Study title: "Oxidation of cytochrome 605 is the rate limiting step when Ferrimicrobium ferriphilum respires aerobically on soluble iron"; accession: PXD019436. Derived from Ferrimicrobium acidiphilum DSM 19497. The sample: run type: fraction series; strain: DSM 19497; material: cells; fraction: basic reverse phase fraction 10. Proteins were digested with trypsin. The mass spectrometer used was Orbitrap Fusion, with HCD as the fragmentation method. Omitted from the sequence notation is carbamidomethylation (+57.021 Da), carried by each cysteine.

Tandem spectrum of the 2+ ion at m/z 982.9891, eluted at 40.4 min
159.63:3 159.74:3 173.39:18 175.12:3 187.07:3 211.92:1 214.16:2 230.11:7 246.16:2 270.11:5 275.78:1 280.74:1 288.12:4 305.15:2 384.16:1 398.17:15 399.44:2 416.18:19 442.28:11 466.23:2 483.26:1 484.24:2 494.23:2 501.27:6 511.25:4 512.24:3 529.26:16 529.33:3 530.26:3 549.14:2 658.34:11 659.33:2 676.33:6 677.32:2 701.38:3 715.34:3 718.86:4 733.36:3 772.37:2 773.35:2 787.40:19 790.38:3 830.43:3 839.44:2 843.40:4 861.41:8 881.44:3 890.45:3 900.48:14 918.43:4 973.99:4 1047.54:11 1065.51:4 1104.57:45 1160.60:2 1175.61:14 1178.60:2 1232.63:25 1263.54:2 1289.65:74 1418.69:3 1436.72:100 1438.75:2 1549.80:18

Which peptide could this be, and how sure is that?
  DATQIFGGAGFIEESPVAR (99%)

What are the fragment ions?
{"y1": 175.12, "y2": 246.16, "y4": 442.28, "y7": 787.40, "y8": 900.48, "y9": 1047.54, "y10": 1104.57, "y11": 1175.61, "y12": 1232.63, "y13": 1289.65, "y14": 1436.72, "y14++": 718.86, "y15": 1549.80, "y16++": 839.44, "b2": 187.07, "b3": 288.12, "b4": 416.18, "b5": 529.26, "b6": 676.33, "b7": 733.36, "b8": 790.38, "b9": 861.41, "b10": 918.43, "b11": 1065.51, "b12": 1178.60, "y16-H2O++": 830.43, "y17-NH3++": 881.44, "b3-H2O": 270.11, "b4-H2O": 398.17, "b5-H2O": 511.25, "b5-NH3": 512.24, "b7-H2O": 715.34, "b8-H2O": 772.37, "b8-NH3": 773.35, "b9-H2O": 843.40, "a5": 501.27, "precursor-H2O++": 973.99, "int TQ": 230.11}

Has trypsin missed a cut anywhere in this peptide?
None were missed.